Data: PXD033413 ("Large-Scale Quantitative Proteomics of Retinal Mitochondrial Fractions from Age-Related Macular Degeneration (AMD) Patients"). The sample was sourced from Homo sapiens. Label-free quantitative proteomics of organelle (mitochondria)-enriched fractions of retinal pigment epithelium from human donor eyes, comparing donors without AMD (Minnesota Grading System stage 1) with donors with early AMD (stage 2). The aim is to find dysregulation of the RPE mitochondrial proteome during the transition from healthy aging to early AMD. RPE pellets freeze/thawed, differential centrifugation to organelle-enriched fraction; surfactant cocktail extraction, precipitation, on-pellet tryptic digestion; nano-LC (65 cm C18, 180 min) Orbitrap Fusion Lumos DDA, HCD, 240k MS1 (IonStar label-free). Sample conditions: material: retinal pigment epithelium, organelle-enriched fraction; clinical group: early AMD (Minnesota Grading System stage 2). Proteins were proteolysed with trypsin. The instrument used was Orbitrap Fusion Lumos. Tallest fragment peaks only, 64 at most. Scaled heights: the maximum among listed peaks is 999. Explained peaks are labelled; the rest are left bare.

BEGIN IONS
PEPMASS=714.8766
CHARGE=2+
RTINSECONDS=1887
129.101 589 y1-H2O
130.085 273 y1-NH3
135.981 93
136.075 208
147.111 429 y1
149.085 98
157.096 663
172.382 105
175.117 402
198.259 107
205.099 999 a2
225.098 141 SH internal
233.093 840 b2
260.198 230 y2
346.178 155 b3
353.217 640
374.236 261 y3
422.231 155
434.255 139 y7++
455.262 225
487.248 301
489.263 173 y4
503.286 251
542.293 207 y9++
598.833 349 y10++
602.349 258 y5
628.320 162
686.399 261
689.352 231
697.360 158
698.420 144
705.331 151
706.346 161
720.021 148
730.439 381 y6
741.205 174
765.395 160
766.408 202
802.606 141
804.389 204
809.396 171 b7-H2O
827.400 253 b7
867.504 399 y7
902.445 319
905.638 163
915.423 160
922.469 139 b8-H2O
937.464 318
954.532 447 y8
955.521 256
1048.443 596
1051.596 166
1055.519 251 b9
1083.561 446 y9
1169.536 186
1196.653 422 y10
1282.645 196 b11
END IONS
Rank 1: TMLESHKLDNIK
Confidence in the match: 99%
PTMs: none; Molecular formula: C61H105N17O20S; Monoisotopic mass: 1427.7442 Da; Mass error: -3.9 ppm; Share of listed intensity explained: 51%; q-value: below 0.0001; Organism: Homo sapiens